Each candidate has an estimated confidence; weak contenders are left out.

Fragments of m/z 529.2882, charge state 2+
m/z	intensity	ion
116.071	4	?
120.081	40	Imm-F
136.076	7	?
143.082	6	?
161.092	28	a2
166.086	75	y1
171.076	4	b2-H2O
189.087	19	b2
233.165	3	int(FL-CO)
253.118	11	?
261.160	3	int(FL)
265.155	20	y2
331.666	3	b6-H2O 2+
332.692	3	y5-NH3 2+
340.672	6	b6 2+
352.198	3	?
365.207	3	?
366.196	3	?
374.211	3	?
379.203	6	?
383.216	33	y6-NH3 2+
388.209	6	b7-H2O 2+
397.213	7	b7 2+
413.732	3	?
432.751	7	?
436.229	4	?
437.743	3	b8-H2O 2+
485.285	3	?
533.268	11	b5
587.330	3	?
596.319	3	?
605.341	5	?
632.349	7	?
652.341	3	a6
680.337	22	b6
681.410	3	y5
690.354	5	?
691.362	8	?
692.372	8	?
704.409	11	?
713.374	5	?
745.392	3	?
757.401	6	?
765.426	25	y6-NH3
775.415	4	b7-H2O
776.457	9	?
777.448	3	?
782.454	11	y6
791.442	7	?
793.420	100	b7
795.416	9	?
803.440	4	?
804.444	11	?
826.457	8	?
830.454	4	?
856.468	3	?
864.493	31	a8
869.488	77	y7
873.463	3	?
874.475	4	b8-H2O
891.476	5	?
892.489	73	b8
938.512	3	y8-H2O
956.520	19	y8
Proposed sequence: TSSTRFLVF
Match confidence: very strong
Also possible: none in contention
Mods: none
Elemental formula: C49H76N12O14
Calculated mass: 1056.5604 Da
Error: +1.4 ppm
Intensity explained: 77%
Cleavages seen: 8 of 8
Observed mass: 1056.562 Da
Order taken from the database: none

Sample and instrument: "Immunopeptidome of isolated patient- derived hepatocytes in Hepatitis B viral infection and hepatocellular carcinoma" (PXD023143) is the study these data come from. This one is from Homo sapiens. Sample details: extract: HLA-I bound peptides (immunoprecipitation). Data were acquired on peptides that had not been treated with a protease. The peptide ions were fragmented by HCD; the mass spectrometer was Orbitrap Fusion Lumos.